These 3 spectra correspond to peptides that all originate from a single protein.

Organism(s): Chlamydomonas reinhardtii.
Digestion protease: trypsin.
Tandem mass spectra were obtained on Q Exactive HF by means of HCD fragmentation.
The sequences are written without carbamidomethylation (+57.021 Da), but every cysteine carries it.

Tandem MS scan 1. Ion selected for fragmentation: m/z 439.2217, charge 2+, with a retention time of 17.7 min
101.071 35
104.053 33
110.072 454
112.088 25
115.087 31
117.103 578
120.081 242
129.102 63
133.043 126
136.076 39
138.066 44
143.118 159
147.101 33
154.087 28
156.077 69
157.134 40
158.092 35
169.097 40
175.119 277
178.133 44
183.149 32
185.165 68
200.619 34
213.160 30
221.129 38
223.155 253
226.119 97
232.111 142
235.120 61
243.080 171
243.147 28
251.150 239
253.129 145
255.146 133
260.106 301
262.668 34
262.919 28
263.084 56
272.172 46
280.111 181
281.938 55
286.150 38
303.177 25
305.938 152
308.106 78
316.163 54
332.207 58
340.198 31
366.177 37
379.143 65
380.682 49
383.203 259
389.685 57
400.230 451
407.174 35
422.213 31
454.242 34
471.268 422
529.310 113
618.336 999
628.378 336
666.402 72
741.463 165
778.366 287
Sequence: VCFAPQR
P(correct): 99%
Fragment assignments: Imm-Q (101.071) | Imm-R-NH3 (112.088) | Imm-F (120.081) | Imm-C(cam) (133.043) | y1-NH3 (158.092) | int. AP (169.097) | y1 (175.119) | int. PQ (226.119) | a2 (232.111) | b2 (260.106) | int. CF-CO (280.111) | y2-NH3 (286.150) | y2 (303.177) | int. CF (308.106) | int. FAP (316.163) | int. CFA (379.143) | y3-NH3 (383.203) | y6^2 (389.685) | y3 (400.230) | b3 (407.174) | y4-NH3 (454.242) | y4 (471.268) | y5 (618.336) | y6 (778.366)

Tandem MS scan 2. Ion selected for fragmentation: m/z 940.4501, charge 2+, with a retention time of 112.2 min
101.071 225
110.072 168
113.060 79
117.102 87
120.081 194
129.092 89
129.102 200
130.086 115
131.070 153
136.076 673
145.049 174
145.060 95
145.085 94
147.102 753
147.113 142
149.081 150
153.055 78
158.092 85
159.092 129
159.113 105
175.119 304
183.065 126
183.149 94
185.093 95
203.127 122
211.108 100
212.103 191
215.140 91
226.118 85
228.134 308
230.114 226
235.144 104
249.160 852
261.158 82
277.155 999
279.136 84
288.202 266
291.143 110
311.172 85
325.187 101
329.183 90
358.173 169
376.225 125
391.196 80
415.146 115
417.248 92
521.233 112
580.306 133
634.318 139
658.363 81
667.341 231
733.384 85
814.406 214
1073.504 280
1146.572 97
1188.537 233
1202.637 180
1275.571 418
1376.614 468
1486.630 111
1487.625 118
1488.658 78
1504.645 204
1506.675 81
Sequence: LYVQTSDMQFSYELR
P(correct): 99%
Fragment assignments: Imm-Q (101.071) | Imm-F (120.081) | Imm-Y (136.076) | y1-NH3 (158.092) | y1 (175.119) | int. QT-H2O (212.103) | int. VQ (228.134) | int. QT (230.114) | a2 (249.160) | b2 (277.155) | y2 (288.202) | int. VQT-H2O (311.172) | int. VQT (329.183) | b3 (376.225) | int. YVQ (391.196) | y3 (417.248) | y4 (580.306) | y5 (667.341) | y6 (814.406) | y8 (1073.504) | y9 (1188.537) | y10 (1275.571) | y11 (1376.614) | y12-NH3 (1487.625) | y12 (1504.645)

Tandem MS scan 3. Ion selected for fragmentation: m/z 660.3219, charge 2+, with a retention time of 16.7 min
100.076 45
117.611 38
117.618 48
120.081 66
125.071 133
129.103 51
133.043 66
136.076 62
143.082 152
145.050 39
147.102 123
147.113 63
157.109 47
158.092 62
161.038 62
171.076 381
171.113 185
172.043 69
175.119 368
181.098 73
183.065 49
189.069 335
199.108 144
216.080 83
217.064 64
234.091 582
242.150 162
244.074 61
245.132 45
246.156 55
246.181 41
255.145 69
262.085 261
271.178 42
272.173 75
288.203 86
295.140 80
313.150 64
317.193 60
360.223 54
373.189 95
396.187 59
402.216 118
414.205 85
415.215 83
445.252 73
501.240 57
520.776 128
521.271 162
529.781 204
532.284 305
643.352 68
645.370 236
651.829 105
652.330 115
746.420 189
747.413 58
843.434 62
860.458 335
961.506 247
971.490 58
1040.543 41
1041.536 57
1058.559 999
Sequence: CTPTNTLSQAAR
P(correct): 99%
Fragment assignments: a1 (133.043) | int. AA (143.082) | y1-H2O (157.109) | y1-NH3 (158.092) | int. TP-CO (171.113) | y1 (175.119) | int. TP-H2O (181.098) | int. TP (199.108) | a2 (234.091) | b2-H2O (244.074) | y2 (246.156) | b2 (262.085) | int. PTN-H2O (295.140) | int. PTN (313.150) | y3 (317.193) | y4 (445.252) | y10-H2O^2 (520.776) | y10-NH3^2 (521.271) | y10^2 (529.781) | y5 (532.284) | y6 (645.370) | y7 (746.420) | y8-NH3 (843.434) | y8 (860.458) | y9 (961.506) | y10-H2O (1040.543) | y10-NH3 (1041.536) | y10 (1058.559)

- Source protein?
  Calponin-homology (CH) domain-containing protein (CHLRE_17g704300v5, A0A2K3CP55).